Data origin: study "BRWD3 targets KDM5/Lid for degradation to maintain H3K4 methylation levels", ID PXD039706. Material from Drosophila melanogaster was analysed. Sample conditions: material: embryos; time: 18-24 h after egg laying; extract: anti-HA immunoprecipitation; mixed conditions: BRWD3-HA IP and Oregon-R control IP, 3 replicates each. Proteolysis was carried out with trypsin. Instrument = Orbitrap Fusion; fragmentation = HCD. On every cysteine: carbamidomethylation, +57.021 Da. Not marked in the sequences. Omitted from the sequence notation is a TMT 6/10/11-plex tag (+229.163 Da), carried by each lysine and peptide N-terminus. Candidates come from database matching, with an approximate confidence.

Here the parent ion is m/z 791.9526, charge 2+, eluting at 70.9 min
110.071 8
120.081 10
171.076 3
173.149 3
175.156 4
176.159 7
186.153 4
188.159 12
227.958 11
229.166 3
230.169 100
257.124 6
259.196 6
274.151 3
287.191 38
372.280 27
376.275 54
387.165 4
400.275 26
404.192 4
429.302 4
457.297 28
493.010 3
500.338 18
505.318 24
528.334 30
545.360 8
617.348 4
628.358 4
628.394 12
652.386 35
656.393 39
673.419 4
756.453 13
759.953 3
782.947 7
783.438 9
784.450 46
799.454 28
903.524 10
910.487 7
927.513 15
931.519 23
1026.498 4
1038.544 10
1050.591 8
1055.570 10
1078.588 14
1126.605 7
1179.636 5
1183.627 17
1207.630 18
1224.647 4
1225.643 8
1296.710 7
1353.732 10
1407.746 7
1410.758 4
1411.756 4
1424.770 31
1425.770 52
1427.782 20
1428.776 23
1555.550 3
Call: GIGAQQFFEK - confident
Calculated mass: 1581.8921 Da | Mass error: -0.9 ppm | Backbone bonds with an ion: 9 of 9 | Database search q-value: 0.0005 | Species: Drosophila melanogaster | Precursor neutral mass: 1581.891 Da | Cleavage: one end was not made by the enzyme
Interpreted peaks: 120.081 (imm F), 230.169 (whole tag), 257.124 (int. QQ), 259.196 (a1), 287.191 (b1), 372.280 (a2), 376.275 (y1), 400.275 (b2), 404.192 (int. QQF), 429.302 (a3), 457.297 (b3), 500.338 (a4), 505.318 (y2), 528.334 (b4), 628.394 (a5), 652.386 (y3), 656.393 (b5), 756.453 (a6), 782.947 (parent-H2O++), 783.438 (parent-NH3++), 784.450 (b6), 799.454 (y4), 903.524 (a7), 910.487 (y5-NH3), 927.513 (y5), 931.519 (b7), 1038.544 (y6-NH3), 1050.591 (a8), 1055.570 (y6), 1078.588 (b8), 1126.605 (y7), 1179.636 (a9), 1183.627 (y8), 1207.630 (b9), 1296.710 (y9)